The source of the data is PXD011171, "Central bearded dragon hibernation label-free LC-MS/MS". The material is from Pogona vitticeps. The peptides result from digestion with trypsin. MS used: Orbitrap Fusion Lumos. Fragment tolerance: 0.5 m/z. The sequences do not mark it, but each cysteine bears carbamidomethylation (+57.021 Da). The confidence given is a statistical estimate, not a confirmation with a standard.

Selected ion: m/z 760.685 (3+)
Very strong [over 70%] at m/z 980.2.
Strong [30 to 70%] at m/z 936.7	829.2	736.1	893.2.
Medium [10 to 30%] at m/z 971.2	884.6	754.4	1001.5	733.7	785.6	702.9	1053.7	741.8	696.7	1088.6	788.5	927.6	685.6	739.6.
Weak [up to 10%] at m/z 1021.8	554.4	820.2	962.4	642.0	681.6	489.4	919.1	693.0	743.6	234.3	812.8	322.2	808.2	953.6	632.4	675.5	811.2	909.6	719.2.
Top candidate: SSM(+15.99)SSQSVTSGHSPAKNDLESK (prob. 0.99)
PTMs: oxidation on M3; Elemental formula: C90H150N28O39S; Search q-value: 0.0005; Protein's organism: Pogona vitticeps; Residues the ladder does not order: G11-H12, P14-K16, N17-E20, S21-K22
Assignments:
y(2): 234.3
y(9): 1001.5
y(10): 1088.6
y(12) 2+: 642.0
y(13) 2+: 685.6
y(14) 2+: 736.1
y(15) 2+: 785.6
y(16) 2+: 829.2
y(17) 2+: 893.2
y(18) 2+: 936.7
y(19) 2+: 980.2
y(20) 2+: 1053.7
y(20) 3+: 702.9
b(3): 322.2
b(16) 2+: 788.5
y(18)-H2O 2+: 927.6
y(19)-H2O 2+: 971.2